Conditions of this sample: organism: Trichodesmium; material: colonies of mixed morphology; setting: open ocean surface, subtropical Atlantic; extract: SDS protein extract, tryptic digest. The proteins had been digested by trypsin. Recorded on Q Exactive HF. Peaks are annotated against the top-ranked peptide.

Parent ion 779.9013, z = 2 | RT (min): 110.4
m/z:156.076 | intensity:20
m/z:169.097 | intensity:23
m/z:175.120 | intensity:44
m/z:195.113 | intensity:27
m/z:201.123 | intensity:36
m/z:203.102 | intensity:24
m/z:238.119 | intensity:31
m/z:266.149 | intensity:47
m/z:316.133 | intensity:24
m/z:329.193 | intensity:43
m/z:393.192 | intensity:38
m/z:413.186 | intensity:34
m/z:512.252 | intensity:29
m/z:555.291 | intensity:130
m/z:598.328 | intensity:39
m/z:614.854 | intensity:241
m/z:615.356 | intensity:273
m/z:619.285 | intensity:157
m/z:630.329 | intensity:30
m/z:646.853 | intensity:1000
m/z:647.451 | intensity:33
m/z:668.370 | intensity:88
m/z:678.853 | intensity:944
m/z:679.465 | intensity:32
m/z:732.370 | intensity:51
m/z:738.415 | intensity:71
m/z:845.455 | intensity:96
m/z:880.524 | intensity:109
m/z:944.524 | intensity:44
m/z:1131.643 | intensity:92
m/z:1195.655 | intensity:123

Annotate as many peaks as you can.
[(175.120, "y1 +R"), (393.192, "y3 +AM(ox)"), (619.285, "y5 +PE"), (732.370, "y6 +L"), (845.455, "y7 +L"), (944.524, "y8 +V"), (630.329, "y11++ +PAM(ox)"), (678.853, "y12++ +P"), (203.102, "b2 +TT"), (329.193, "y3-CH4SO"), (555.291, "y5-CH4SO"), (668.370, "y6-CH4SO"), (880.524, "y8-CH4SO"), (1195.655, "y11-CH4SO"), (598.328, "y11-CH4SO++"), (646.853, "y12-CH4SO++"), (266.149, "internal PPA"), (316.133, "internal PAM(ox)"), (413.186, "internal PPAM(ox)"), (512.252, "internal PPAM(ox)V")]

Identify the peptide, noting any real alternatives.
TTPPAM(ox)VLLPEAM(ox)R (prob. 0.99)

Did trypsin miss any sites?
None present.

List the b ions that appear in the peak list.
b2.